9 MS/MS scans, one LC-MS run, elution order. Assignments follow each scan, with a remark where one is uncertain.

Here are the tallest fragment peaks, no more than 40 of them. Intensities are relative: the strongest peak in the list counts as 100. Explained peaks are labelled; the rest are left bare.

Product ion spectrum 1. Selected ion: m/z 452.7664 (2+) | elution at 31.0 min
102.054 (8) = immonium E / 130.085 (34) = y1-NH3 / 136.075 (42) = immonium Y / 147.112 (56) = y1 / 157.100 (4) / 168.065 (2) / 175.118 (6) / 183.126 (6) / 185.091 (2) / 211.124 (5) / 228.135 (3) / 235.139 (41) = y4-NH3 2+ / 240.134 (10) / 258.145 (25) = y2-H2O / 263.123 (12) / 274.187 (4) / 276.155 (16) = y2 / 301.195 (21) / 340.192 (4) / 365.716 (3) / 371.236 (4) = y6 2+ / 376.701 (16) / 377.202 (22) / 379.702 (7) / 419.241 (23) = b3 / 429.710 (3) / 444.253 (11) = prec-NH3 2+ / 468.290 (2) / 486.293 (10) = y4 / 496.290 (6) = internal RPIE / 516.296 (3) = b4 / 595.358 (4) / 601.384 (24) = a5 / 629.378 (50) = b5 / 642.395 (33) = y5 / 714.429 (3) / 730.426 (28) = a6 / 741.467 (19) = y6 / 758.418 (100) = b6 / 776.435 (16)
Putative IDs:
1. YVRPIEK: 0.99
Calculated monoisotopic mass: 903.5178 Da; Cleavages seen: 6 of 6; Organism: Heligmosomoides polygyrus; Order not fixed by the main ion series: none

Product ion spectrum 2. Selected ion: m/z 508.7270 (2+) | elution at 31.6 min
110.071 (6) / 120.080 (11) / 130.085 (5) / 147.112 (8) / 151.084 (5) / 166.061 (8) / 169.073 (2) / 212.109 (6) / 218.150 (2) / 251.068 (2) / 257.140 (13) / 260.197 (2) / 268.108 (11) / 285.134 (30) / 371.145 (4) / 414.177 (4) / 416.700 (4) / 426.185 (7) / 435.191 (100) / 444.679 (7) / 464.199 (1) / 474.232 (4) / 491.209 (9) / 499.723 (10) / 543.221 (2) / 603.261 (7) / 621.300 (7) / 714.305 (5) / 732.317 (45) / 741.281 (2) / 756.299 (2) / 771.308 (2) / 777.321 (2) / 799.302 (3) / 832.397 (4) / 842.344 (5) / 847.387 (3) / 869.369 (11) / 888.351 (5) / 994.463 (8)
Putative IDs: unidentified

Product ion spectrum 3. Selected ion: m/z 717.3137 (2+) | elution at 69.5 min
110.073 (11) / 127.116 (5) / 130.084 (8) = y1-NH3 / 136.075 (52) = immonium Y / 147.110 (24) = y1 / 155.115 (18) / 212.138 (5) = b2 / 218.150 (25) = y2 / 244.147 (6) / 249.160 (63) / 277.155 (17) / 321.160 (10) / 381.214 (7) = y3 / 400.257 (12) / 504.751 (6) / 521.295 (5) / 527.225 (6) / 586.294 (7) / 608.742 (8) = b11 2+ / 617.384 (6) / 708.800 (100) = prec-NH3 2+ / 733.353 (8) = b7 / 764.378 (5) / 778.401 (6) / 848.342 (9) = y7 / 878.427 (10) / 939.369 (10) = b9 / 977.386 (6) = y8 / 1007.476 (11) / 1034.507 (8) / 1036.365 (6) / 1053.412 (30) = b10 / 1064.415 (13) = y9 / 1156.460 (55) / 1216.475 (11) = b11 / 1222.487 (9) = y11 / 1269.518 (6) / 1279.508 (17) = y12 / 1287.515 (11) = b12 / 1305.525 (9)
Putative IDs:
1. (+26.02)-KGSASEFGC(+45.99)NYAK: 0.90
Calculated monoisotopic mass: 1432.6115 Da; Cleavages seen: 10 of 12; Order not fixed by the main ion series: S3-A4, G8-C9

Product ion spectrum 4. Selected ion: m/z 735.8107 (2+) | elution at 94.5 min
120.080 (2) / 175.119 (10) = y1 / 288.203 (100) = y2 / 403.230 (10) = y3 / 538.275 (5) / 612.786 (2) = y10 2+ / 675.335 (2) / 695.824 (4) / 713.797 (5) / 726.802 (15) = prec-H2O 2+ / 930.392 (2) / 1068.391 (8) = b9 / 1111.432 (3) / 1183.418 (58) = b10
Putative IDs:
1. C(+45.99)PQNPLMTDDLR plus a sodium ion in place of a proton (+21.982 Da), site not determined: 0.20
2. C(+45.99)PQNPLMTDDIR, carrying a sodium ion in place of a proton (+21.982 Da) at an undetermined site: 0.20
Mass alone cannot separate the I and L versions.

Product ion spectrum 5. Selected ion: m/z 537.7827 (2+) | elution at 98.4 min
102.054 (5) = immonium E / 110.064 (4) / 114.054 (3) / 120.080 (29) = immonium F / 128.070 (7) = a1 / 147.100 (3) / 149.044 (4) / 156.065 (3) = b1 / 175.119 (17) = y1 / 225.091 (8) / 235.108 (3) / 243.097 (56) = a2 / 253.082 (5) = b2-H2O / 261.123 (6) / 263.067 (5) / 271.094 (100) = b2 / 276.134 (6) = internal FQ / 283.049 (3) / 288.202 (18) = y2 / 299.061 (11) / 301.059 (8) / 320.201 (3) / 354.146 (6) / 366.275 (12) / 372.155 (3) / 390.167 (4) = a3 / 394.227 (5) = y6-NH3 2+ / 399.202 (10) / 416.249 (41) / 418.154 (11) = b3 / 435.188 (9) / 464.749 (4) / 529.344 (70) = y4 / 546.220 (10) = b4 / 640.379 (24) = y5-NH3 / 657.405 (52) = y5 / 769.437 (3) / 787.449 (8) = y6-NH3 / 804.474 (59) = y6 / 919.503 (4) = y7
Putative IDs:
1. (+26.02)-EDFQLQLR: 0.90
Calculated monoisotopic mass: 1073.5506 Da; Cleavages seen: 6 of 7; Organism: Heligmosomoides polygyrus; Order not fixed by the main ion series: L5-Q6

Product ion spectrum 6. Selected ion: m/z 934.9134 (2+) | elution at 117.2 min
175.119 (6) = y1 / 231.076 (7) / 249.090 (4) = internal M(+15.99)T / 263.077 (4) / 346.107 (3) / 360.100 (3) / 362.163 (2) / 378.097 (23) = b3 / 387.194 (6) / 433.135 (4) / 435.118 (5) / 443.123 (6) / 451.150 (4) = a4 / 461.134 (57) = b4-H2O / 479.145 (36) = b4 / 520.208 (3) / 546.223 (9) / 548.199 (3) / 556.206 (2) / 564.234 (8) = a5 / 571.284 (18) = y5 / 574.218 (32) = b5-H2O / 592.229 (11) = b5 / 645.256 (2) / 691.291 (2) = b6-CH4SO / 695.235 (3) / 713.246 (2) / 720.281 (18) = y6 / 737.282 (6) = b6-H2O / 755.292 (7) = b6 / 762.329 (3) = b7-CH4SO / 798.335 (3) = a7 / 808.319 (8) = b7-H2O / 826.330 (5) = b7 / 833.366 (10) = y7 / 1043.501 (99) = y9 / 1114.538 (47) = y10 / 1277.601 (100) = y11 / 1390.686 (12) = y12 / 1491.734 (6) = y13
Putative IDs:
1. DDM(+15.99)TIYAPILC(+45.99)P(+15.99)APDR: 0.70
2. DDM(+15.99)TIYAPILC(+45.99)PAP(+15.99)DR: 0.05
Too few site-determining ions to place the modification firmly.

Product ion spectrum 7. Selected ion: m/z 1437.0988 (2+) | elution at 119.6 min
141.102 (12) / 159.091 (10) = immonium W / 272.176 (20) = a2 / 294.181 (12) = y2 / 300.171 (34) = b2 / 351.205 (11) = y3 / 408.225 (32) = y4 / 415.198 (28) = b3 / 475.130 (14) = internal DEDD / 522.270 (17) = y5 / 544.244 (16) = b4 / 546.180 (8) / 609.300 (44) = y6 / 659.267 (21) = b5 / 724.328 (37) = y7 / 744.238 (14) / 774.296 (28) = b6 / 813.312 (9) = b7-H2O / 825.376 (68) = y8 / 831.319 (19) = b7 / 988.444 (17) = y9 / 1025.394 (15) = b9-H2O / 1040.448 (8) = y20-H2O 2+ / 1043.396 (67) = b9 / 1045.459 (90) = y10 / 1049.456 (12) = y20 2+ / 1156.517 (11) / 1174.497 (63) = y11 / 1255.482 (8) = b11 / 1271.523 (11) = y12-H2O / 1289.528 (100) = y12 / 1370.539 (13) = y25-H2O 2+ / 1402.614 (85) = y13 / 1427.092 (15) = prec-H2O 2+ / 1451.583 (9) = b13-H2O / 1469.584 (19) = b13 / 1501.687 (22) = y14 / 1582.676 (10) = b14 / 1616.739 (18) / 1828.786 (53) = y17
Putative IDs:
1. LWDEDDGPDPDDVLDEGYTDSNGGFK picked at isotope +2: 0.99
Calculated monoisotopic mass: 2870.1679 Da; Cleavages seen: 21 of 25; Organism: Heligmosomoides polygyrus; Order not fixed by the main ion series: L1-W2, P8-D9, P10-D11, F25-K26

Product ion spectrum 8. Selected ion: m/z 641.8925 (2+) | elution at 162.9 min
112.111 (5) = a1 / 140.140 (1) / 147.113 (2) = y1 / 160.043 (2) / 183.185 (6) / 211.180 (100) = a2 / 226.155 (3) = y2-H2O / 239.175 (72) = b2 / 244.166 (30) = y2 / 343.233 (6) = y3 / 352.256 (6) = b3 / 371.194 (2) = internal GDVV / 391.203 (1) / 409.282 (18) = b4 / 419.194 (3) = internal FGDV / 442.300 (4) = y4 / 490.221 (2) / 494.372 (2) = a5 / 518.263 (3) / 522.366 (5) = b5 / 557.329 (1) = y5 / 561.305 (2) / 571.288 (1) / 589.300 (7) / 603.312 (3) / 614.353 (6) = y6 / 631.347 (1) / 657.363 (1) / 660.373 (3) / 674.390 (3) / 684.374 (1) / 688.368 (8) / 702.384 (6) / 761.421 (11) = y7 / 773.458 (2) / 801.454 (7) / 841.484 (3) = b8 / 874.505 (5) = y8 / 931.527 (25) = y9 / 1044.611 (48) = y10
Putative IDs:
1. (+26.02)-IVIGLFGDVVPK: 0.85
Calculated monoisotopic mass: 1281.7697 Da; Cleavages seen: 10 of 11; Organism: Heligmosomoides polygyrus; Order not fixed by the main ion series: I1-V2

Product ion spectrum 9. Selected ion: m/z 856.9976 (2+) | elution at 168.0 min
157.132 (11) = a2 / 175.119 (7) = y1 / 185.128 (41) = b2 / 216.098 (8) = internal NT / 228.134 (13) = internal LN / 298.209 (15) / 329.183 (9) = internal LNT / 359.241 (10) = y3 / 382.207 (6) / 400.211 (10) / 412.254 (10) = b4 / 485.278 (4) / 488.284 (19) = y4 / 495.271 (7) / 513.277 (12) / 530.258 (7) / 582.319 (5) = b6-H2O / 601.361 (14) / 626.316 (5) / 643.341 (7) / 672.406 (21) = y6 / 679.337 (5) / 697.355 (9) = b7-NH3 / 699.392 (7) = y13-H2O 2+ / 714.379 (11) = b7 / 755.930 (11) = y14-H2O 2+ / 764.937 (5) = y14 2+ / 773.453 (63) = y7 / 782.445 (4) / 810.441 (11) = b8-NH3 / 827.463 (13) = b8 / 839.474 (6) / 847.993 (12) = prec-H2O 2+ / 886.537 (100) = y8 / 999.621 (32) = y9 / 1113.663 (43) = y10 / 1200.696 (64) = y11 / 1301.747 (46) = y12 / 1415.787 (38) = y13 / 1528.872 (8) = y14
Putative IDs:
1. IALNTSNIITAIEALR: 0.99
Calculated monoisotopic mass: 1711.9832 Da; Cleavages seen: 12 of 15; Organism: Heligmosomoides polygyrus; Order not fixed by the main ion series: I1-A2, A11-I12, A14-L15

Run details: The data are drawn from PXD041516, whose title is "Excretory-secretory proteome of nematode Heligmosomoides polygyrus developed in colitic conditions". The analysed material came from Heligmosomoides polygyrus bakeri. The peptides result from digestion with trypsin. Data acquired on LTQ Orbitrap Elite.